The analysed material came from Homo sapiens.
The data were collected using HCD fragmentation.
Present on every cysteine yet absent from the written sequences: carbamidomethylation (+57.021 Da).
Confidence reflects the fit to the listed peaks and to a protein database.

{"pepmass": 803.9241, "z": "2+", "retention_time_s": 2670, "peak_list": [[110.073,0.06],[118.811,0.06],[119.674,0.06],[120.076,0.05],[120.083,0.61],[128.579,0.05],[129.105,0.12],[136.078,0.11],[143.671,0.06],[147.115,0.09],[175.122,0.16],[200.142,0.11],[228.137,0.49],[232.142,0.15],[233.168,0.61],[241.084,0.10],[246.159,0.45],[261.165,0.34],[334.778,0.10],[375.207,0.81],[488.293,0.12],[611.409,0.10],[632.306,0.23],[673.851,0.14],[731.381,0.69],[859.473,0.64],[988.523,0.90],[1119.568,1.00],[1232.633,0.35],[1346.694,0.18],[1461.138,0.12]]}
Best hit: FLNLMEKLN(+0.98)ENIK (80%) / FLNLMEKLNEN(+0.98)IK (10%)
The peaks do not settle the modification site.
Protein's organism: Homo sapiens
Peak labels for the leading candidate:
  147.115 y_1 +K
  731.381 y_6
  859.473 y_7 +K
  988.523 y_8 +E
  1119.568 y_9 +M
  1232.633 y_10 +L
  1346.694 y_11 +N
  673.851 y_11++
  261.165 b_2 +FL
  375.207 b_3 +N
  488.293 b_4 +L
  233.168 a_2
  120.083 imm. F